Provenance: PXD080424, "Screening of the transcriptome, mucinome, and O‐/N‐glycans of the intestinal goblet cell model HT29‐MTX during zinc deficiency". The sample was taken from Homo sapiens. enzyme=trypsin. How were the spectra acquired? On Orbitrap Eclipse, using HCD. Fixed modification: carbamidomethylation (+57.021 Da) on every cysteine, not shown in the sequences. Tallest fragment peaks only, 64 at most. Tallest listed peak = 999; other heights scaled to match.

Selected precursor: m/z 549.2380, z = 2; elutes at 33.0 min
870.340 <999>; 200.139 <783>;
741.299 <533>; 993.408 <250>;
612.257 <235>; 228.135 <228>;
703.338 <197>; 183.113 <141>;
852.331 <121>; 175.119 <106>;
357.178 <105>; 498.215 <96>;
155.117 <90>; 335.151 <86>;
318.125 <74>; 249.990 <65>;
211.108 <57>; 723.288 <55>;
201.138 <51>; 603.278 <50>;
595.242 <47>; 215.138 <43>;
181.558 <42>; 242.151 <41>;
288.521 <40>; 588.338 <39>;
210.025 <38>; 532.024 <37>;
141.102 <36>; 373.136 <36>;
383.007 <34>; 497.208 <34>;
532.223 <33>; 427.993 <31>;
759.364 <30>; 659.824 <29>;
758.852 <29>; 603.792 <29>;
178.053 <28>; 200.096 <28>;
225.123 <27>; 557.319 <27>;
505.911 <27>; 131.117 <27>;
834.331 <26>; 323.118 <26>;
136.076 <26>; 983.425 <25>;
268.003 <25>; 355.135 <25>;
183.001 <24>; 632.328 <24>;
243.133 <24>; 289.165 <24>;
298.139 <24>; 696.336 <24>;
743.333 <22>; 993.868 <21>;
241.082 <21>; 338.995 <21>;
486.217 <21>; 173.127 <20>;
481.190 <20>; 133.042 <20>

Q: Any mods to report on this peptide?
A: Nope.

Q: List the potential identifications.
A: DLQENYCR
ID confidence: 0.99

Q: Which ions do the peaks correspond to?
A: 741.299 (y5), 612.257 (y4), 852.331 (y6-NH3), 175.119 (y1), 357.178 (b3), 498.215 (y3), 335.151 (y2), 318.125 (y2-NH3), 211.108 (b2-H2O), 723.288 (y5-H2O), 136.076 (imm. Y), 486.217 (b4), 481.190 (y3-NH3), 133.042 (imm. C(cam))

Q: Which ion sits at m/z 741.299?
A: m/z 741.299: y5, the last 5 residues (ENYCR), charge 1+.